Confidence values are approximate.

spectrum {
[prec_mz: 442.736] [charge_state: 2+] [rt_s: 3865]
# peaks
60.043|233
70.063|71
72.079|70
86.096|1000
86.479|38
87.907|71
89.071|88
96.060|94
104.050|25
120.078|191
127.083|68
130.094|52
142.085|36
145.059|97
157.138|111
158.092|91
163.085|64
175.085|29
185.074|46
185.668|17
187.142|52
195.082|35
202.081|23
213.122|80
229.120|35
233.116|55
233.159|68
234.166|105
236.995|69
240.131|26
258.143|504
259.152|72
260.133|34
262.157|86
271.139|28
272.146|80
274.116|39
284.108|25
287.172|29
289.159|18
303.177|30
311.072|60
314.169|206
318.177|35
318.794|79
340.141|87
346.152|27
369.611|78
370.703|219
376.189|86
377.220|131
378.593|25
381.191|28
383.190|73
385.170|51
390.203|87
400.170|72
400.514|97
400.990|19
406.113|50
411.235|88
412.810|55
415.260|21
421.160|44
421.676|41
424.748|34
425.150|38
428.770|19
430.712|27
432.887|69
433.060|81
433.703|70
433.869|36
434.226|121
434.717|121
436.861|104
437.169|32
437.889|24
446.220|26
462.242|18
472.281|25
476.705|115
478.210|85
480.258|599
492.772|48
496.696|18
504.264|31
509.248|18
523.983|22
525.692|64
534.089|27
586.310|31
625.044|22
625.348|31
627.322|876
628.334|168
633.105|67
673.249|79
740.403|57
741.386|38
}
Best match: SGLFGFTR (0.80) / another sequence or form (0.20)
Neutral mass: 883.457 Da
Peaks accounted for:
60.043  a1
86.096  imm L/I
120.078  imm F
145.059  b2
158.092  y1-NH3
240.131  b3-H2O
258.143  b3
314.169  y5++
318.177  int. GLF
370.703  y6++
434.226  prec-NH3++
462.242  b5
480.258  y4
627.322  y5
740.403  y6

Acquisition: The sample was taken from Haloferax mediterranei ATCC 33500. Recorded for this sample: strain: R-4 (ATCC 33500); material: membrane fraction (detergent micelles); genotype: wild type; treatment: anaerobic with 50 mM nitrate (denitrifying); time: 6 days anaerobic incubation; medium: 20% salt water with 0.5% yeast extract; extract: Triton X-100 solubilised membrane proteins; method: reversed-phase peptide LC, positive ESI QTOF, Auto MS/MS. The proteins had been digested by trypsin. Fragmentation = CID.